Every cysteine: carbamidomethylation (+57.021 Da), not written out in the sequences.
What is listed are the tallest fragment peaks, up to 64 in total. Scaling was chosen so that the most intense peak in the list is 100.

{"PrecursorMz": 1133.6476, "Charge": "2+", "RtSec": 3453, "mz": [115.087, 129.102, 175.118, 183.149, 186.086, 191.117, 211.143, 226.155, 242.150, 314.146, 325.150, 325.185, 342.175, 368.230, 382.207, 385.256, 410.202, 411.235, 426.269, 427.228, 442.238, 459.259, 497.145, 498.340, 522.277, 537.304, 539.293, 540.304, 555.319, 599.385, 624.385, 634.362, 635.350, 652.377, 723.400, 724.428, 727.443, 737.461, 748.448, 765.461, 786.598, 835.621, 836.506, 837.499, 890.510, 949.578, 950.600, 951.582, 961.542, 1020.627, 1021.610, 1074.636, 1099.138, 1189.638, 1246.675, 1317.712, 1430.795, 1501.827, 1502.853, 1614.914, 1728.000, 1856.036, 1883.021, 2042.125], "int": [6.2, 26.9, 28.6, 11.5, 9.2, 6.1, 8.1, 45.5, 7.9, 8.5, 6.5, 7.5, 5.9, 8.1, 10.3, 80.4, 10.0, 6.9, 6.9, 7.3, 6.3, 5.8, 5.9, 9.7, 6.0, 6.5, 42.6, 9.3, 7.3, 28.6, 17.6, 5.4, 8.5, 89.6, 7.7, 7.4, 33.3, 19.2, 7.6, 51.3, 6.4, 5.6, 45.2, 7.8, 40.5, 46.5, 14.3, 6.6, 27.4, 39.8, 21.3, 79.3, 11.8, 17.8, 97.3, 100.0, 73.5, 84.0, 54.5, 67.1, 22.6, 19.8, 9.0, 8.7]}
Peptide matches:
#1 PKGQGAILALAGDLAYQTLPLR - 98%
Mods: none
Mass error: -1.7 ppm
Cleavages seen: 17 of 21
Protein: Lck-interacting transmembrane adapter 1 (LIME1, Q9H400)
Location: 220-241
Organism: Homo sapiens
Order not fixed by the main ion series: P1-K2, G3-Q4, G5-A6, P20-L21
Fragment matches: 1317.71 = y12, 1246.68 = y11, 652.38 = b7, 1501.83 = y14, 385.26 = y3, 1074.64 = y9, 1430.80 = y13, 1614.91 = y15, 765.46 = b8, 949.58 = b10, 226.16 = b2, 836.51 = b9, 539.29 = b6, 890.51 = y7, 1020.63 = b11, 727.44 = y6, 175.12 = y1, 599.39 = y5, 961.54 = y8, 1728.00 = y16, 1856.04 = y18, 737.46 = a8, 1189.64 = y10, 624.39 = a7, 183.15 = LP-28 internal, 498.34 = y4, 186.09 = GQ internal, 635.35 = b7-17, 314.15 = GQGA internal, 211.14 = LP internal, 368.23 = y3-17, 242.15 = GAI internal, 411.24 = b4, 634.36 = b7-18

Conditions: Sample: Homo sapiens. The method of fragmentation was HCD.